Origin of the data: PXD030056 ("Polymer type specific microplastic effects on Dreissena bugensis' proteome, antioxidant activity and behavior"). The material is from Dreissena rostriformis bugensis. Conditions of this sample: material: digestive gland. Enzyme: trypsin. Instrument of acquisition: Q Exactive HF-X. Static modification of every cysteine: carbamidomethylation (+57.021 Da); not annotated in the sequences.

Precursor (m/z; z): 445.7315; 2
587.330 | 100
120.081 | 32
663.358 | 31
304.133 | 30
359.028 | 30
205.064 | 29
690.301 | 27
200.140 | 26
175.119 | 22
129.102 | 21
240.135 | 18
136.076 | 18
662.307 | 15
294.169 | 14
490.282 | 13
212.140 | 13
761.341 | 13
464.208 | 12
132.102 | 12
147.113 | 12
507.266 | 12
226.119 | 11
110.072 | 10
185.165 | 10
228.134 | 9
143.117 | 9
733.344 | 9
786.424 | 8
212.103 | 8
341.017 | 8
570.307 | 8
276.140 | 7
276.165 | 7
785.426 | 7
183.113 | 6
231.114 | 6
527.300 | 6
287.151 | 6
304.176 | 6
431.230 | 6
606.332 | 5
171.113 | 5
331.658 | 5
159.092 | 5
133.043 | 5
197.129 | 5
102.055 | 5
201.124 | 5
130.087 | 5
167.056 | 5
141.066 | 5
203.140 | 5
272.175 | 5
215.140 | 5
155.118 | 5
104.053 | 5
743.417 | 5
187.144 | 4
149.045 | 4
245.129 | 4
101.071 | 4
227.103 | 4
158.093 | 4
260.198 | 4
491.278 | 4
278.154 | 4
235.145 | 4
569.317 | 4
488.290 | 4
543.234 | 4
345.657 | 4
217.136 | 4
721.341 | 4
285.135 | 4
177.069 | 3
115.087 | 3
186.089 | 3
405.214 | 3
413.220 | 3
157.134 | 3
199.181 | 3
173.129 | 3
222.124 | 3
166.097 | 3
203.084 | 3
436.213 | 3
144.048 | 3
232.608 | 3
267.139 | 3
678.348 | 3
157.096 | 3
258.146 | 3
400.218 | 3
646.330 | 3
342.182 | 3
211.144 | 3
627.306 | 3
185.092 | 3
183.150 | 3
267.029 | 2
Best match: M[Oxidation]GVPPFAR, 98%
PTMs: oxidation on M1
Chemical formula: C40H63N11O10S
Explained intensity: 35%
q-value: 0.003
Order not fixed by the main ion series: P5-A7
Peak assignments:
- immonium M, 104.053
- immonium F, 120.081
- b2-CH4SO+, 141.066
- y1-NH3+, 158.093
- y1+, 175.119
- a2+, 177.069
- b2+, 205.064
- b3-CH4SO+, 240.135
- a3+, 276.140
- y5++, 294.169
- b3+, 304.133
- internal PPF, 342.182
- internal PPFA, 413.220
- y4+, 490.282
- y5-NH3+, 570.307
- y5+, 587.330
- y7+, 743.417